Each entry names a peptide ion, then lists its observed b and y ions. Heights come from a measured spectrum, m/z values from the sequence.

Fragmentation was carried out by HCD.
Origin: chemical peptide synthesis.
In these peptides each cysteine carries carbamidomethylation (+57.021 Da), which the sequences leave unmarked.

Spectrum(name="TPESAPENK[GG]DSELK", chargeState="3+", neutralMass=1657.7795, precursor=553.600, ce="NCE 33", mzs=[1173.575,1076.522,947.479,833.436,826.358,779.373,712.315,666.326,622.810,591.298,587.291,583.272,486.219,476.271,474.243,417.222,415.182,328.150,260.197,199.108,147.113], intensities=[19,6,21,24,4,5,9,3,7,100,57,12,49,47,8,13,12,19,63,54,52], label=["y9","y8","y7","y6","b8","y13^2","b7","y11^2","y10^2","y5","y9^2","b6","b5","y4","y7^2","y6^2","b4","b3","y2","b2","y1"])

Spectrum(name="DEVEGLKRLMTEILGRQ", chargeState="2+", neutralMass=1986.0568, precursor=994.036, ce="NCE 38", mzs=[1401.704,1060.582,947.498,936.522,927.489,921.001,872.001,816.457,757.945,715.410,701.356,586.367,473.283,360.199,344.145,245.077,147.076], intensities=[9,32,32,100,22,47,36,26,95,18,18,29,13,17,24,92,64], label=["b12","y9","y8","y16^2","b8","b16^2","y15^2","y7","y13^2","y6","b12^2","y5","y4","y3","b3","b2","y1"])

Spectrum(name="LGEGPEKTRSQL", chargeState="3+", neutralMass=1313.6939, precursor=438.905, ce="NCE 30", mzs=[1015.553,861.479,732.436,604.341,601.312,592.307,572.801,508.280,503.294,479.769,171.113,132.102], intensities=[2,2,5,10,100,9,11,28,3,10,6,6], label=["y9","y7","y6","y5","y11^2","b11^2","y10^2","y9^2","y4","y8^2","b2","y1"])

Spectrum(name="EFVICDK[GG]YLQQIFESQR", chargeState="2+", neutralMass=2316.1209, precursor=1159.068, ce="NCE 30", mzs=[1941.949,1828.865,1668.834,1651.815,1553.807,1538.731,1410.672,1311.669,1282.614,1169.530,1148.606,1035.522,1021.012,1006.466,971.478,914.936,907.463,834.921,779.405,777.407,764.328,666.321,649.301,519.252,489.271,390.210,376.187,303.178,277.118,175.119], intensities=[7,33,19,6,24,3,3,77,9,9,83,99,11,13,33,32,92,5,51,11,4,100,8,42,14,57,79,13,81,17], label=["y14","y13","y12","b12","y11","b11","b10","y10","b9","b8","y9","y8","y15^2","b7","y14^2","y13^2","y7","y12^2","y6","y11^2","b6","y5","b5","y4","b4","y3","b3","y2","b2","y1"])

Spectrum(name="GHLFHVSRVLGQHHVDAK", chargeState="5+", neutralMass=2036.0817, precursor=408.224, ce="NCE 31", mzs=[1203.675,734.900,723.402,691.367,666.370,602.341,592.299,577.313,573.830,569.304,528.290,517.288,482.604,467.754,455.240,449.581,446.225,432.245,353.685,346.187,333.177,312.172,308.172,296.653,285.156,218.150,195.088,167.092,147.113], intensities=[2,3,7,4,33,12,12,2,7,15,7,8,8,9,13,3,3,22,6,2,24,2,55,10,13,100,94,37,61], label=["b11","b13^2","y13^2","b6","b12^2","b11^2","b5","y15^3","b10^2","y5","y14^3","b9^2","y13^3","b8^2","b4","y12^3","y8^2","y4","y6^2","b6^2","y3","b8^3","b3","b5^2","y5^2","y2","b2","y3^2","y1"])

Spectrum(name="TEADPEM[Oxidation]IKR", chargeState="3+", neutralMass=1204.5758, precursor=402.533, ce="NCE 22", mzs=[789.429,563.333,552.771,488.250,452.731,417.162,416.298,395.218,302.135,231.098,175.119], intensities=[6,2,15,100,14,3,1,92,2,32,2], label=["y6","y4","y9^2","y8^2","y7^2","b4","y3","y6^2","b3","b2","y1"])

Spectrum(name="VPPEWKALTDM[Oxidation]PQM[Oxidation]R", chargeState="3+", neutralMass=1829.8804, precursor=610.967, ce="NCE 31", mzs=[1222.592,1094.497,1023.460,910.376,866.413,817.887,809.328,808.435,769.361,704.839,694.301,611.800,547.266,512.234,455.691,450.213,347.654,322.154,274.136,197.128,175.119], intensities=[4,14,10,14,10,100,14,2,8,20,22,8,54,2,4,2,6,4,12,62,6], label=["y10","y9","y8","y7","y14^2","y13^2","y6","b7","y12^2","y11^2","y5","y10^2","y4","y8^2","y7^2","y3","y5^2","y2","y4^2","b2","y1"])

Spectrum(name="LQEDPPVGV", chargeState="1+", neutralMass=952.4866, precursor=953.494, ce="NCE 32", mzs=[836.415,779.393,680.325,583.272,486.219,468.282,371.229,242.150], intensities=[4,9,3,4,3,100,14,5], label=["b8","b7","b6","b5","b4","y5","y4","b2"])

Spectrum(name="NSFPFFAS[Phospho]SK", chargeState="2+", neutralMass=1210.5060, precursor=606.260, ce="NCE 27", mzs=[1010.438,863.370,619.249,505.723,472.180,432.189,401.143,349.151,202.082,147.113], intensities=[19,100,5,6,5,9,2,44,25,12], label=["y8","y7","y5","y8^2","y4","y7^2","y3","b3","b2","y1"])